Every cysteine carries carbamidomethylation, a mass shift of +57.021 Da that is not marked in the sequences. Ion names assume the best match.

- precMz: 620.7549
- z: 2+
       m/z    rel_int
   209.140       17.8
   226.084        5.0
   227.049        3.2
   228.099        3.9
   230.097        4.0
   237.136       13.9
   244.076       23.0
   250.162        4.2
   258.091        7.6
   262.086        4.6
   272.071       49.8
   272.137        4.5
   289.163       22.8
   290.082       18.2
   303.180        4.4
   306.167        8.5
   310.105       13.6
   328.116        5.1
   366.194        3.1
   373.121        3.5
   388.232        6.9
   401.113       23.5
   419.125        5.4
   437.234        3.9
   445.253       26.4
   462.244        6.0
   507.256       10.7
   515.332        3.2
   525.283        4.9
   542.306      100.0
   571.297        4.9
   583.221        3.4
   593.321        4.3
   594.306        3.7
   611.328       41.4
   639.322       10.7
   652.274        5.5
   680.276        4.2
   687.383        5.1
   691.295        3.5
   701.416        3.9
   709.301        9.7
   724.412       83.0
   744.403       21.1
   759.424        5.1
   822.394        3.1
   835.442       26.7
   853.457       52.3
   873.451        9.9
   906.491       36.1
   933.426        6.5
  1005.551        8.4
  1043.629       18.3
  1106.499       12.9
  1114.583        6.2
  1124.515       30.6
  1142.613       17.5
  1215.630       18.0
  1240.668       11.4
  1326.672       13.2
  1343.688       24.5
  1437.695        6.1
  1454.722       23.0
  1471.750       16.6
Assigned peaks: 289.163 [y2], 388.232 [y3], 445.253 [y4], 542.306 [y5], 709.301 [y6], 822.394 [y7], 290.082 [b2], 419.125 [b3], 272.137 [y2-NH3], 525.283 [y5-NH3], 611.328 [y6-H3PO4], 691.295 [y6-H2O], 306.167 [y6-H3PO4++], 724.412 [y7-H3PO4], 853.457 [y8-H3PO4], 933.426 [y8-H2O], 272.071 [b2-H2O], 401.113 [b3-H2O], 262.086 [a2]
Putative IDs:
- ECELS[+79.9663]PGVNR (very strong, 99%)
Modified residues: phosphorylation on S5
Chemical formula: C46H78N15O21PS
Calculated monoisotopic mass: 1239.4955 Da
Precursor mass error: -0.2 ppm
From protein: Serrate RNA effector molecule homolog (SRRT, Q9BXP5)
Position in protein: 489-498
Protein's organism: Homo sapiens
Measured neutral mass: 1239.495 Da
Residues the ladder does not order: E1-C2, N9-R10

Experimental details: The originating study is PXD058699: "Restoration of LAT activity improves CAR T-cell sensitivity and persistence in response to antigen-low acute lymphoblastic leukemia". Material from Homo sapiens was analysed. The protein sample was treated with trypsin for digestion. Note that the instrument was Q Exactive HF-X. The peak lists were processed by MaxQuant, which moves fragments of known charge to their 1+ m/z.